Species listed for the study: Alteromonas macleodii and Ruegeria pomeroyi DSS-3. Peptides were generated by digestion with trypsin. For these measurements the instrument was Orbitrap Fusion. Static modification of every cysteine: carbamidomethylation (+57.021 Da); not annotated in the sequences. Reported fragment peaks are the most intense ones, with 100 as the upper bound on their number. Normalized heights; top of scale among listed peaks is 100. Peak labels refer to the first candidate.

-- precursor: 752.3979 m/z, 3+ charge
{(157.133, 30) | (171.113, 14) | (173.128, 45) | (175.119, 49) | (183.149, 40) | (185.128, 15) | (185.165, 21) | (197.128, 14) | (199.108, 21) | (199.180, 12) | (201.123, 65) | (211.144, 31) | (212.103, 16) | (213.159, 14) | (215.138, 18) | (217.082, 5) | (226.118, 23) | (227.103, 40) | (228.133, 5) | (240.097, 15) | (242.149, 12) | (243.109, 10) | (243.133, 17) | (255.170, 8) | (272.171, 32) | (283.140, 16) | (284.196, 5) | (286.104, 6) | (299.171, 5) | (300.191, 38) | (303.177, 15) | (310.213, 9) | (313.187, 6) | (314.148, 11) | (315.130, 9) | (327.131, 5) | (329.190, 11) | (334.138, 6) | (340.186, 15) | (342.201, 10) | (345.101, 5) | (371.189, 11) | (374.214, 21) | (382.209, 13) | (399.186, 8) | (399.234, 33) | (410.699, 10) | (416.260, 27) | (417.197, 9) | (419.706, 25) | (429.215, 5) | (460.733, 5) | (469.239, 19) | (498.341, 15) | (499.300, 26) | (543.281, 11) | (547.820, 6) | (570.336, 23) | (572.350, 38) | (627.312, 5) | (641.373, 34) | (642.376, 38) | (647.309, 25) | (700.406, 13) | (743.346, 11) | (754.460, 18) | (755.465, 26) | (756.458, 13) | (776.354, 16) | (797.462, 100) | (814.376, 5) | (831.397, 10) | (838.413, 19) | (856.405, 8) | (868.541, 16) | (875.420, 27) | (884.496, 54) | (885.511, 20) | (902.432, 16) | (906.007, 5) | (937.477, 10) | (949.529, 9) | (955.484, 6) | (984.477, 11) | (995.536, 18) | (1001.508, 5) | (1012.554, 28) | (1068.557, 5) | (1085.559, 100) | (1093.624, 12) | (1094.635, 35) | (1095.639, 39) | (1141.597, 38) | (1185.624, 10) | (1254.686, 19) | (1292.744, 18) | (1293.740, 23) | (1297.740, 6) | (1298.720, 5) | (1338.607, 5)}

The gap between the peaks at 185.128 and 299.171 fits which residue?
Gap: 114.043 | Match: asparagine (N) | Residue mass: 114.043

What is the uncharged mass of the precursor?
2254.172 Da, found by subtracting 1.00728 from the m/z and multiplying the difference by 3.

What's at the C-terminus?
R, arginine.

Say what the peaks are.
175.119 [y1 +R] | 303.177 [y2 +Q] | 416.260 [y3 +I] | 572.350 [y5 +GV] | 700.406 [y6 +Q] | 797.462 [y7 +P] | 399.234 [y7²⁺] | 884.496 [y8 +S] | 1012.554 [y9 +Q] | 1141.597 [y10 +E] | 1254.686 [y11 +I] | 185.128 [b2 +AL] | 299.171 [b3 +N] | 831.397 [b9] | 902.432 [b10 +A] | 1001.508 [b11 +V] | 995.536 [y9-NH3] | 814.376 [b9-NH3] | 984.477 [b11-NH3] | 157.133 [a2] | 242.149 [int AAV] | 243.109 [int NGA] | 283.140 [int PQG] | 284.196 [int AVI] | 314.148 [int NGAA] | 315.130 [int GAAD] | 334.138 [int ADF] | 342.201 [int VIE] | 371.189 [int IEQ] | 382.209 [int PQGV]

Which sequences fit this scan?
ALNGAADFAAVIEQSPQGVIQR
Probability: 99%
Probable second peptide in the scan: QALDAGAQTVLVPIVESADQAR (3+), giving 313.187 [b3] | 374.214 [y3] | 627.312 [b7] | 647.309 [y6] | 776.354 [y7] | 875.420 [y8] | 955.484 [b10] | 1085.559 [y10]